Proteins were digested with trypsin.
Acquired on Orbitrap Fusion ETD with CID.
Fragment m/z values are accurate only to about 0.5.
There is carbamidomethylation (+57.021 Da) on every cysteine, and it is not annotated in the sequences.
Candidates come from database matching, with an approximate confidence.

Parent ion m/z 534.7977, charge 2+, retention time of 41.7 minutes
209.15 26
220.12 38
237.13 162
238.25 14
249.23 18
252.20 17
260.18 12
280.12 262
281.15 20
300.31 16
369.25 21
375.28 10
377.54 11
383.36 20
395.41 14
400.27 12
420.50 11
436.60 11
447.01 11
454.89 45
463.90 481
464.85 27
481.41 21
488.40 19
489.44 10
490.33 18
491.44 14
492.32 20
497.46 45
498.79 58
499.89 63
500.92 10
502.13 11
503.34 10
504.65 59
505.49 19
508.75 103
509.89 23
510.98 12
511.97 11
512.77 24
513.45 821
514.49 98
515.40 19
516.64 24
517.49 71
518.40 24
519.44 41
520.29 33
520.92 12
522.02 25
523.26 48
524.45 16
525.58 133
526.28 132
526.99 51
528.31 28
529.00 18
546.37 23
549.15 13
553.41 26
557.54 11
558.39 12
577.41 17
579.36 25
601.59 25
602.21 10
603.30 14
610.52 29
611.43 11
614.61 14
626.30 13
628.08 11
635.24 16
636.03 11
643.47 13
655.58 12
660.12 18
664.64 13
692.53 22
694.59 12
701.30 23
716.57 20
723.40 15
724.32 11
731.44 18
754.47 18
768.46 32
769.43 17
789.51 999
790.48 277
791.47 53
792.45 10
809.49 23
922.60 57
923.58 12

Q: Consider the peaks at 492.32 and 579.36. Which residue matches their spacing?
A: The match is serine (S): gap 87.04, residue mass 87.03.

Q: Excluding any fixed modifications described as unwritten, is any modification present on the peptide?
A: Yes (carbamylation on the N-terminus).

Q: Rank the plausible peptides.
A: (+43.01)-VHPISTMIK (confidence 85%)

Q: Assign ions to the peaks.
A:
ion	m/z
y(7)	789.51
y(8)²⁺	463.90
y(7) 13C	790.48
b(2)	280.12
precursor-H2O²⁺	525.58
b(8)	922.60
y(5)	579.36
b(7)	809.49
y(6)	692.53
y(4)	492.32
b(8) 13C	923.58